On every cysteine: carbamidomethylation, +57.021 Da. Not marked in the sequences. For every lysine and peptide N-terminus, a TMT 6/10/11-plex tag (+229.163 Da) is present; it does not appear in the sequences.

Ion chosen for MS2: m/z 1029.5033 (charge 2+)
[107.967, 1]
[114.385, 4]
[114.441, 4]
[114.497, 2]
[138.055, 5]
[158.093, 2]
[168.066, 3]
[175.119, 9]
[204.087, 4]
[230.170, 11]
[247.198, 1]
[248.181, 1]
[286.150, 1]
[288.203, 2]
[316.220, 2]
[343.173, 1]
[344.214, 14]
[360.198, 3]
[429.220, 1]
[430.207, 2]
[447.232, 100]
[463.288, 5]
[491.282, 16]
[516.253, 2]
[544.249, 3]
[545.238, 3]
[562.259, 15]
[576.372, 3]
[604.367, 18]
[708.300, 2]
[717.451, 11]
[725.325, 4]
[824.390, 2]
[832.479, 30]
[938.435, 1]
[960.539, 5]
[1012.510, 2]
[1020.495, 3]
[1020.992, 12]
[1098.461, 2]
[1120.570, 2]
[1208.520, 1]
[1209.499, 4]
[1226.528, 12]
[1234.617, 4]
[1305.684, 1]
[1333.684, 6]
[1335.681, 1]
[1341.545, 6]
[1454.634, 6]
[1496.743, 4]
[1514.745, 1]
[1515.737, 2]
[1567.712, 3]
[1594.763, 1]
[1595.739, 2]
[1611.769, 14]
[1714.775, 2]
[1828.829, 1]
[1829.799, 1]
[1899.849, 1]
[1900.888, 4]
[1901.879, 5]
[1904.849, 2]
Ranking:
#1 NFILDQCNVYN(+0.98)SGQR [very high, 99%]
Modified residues: deamidation on N11
Molecular formula: C85[13C]4H137N24[15N]O29S
Monoisotopic mass: 2056.9839 Da
Share of listed intensity explained: 87%
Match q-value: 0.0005
Organism: Rattus norvegicus
Precursor neutral mass: 2056.992 Da
Residues the ladder does not order: G13-Q14
Peak annotations:
158.093: y_1-NH3
175.119: y_1
230.170: whole tag
286.150: y_2-NH3
316.220: a_1
343.173: y_3-NH3
344.214: b_1
360.198: y_3
429.220: y_4-H2O
430.207: y_4-NH3
447.232: y_4
463.288: a_2
491.282: b_2
544.249: y_5-H2O
545.238: y_5-NH3
562.259: y_5
576.372: a_3
604.367: b_3
708.300: y_6-NH3
717.451: b_4
725.325: y_6
824.390: y_7
832.479: b_5
938.435: y_8
960.539: b_6
1020.495: precursor-H2O++
1020.992: precursor-NH3++
1098.461: y_9
1120.570: b_7
1208.520: y_10-H2O
1209.499: y_10-NH3
1226.528: y_10
1234.617: b_8
1305.684: a_9
1333.684: b_9
1341.545: y_11
1454.634: y_12
1496.743: b_10
1567.712: y_13
1611.769: b_11
1714.775: y_14

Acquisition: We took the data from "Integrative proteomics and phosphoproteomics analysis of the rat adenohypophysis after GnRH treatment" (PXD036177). Sample organism: Rattus norvegicus. Conditions of this sample: material: adenohypophysis; multiplexed conditions: negative control and GnRH (gonadorelin) treated. Digest: trypsin. Recorded with HCD fragmentation (instrument: Q Exactive HF).